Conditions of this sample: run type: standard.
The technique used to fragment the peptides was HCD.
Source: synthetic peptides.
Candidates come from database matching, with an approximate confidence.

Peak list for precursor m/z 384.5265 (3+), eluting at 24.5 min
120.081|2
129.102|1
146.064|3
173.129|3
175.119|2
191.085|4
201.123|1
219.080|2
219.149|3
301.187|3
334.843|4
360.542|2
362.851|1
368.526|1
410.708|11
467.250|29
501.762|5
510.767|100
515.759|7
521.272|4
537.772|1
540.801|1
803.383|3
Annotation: 175.119 = y1 | 410.708 = y6²⁺ | 467.250 = y7²⁺ | 510.767 = y8²⁺ | 219.080 = b2 | 803.383 = y6-NH3 | 501.762 = y8-H2O²⁺ | 191.085 = a2 | 173.129 = int SL-CO | 201.123 = int SL
Assignment: MSLSC[+57.0215]ERLR
Certainty: 99%
Modified residues: carbamidomethylation on C5; Formula: C45H82N16O15S2; Order taken from the database: S4-L8